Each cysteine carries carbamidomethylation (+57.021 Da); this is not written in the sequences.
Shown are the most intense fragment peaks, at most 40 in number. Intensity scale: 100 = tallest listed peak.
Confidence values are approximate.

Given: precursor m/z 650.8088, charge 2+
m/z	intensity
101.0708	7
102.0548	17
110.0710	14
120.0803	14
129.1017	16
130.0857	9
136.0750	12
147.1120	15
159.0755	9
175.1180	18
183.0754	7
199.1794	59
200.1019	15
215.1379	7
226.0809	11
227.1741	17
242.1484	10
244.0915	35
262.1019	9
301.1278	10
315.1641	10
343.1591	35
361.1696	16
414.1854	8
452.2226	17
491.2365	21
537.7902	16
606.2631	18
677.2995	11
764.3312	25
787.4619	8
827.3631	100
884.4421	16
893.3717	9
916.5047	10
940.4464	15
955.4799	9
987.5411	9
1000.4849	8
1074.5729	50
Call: SSSVIPYDYNR
Match probability: 0.99
Mods: none | Monoisotopic mass: 1299.6095 Da | Bond coverage: 5 of 10 | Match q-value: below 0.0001 | Protein's organism: Sparus aurata | Observed mass: 1299.603 Da
Interpreted peaks:
136.0750: imm Y
175.1180: y1
244.0915: b3-H2O
262.1019: b3
343.1591: b4-H2O
361.1696: b4
414.1854: y6^2
452.2226: y3
827.3631: y6
940.4464: y7

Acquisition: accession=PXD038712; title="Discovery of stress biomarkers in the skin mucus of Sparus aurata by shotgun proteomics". In terms of species, the sample is from Sparus aurata. Experimental condition: material: skin mucus; treatment: hypoxia. The proteins were cleaved with trypsin. What were the spectra measured on? Q Exactive.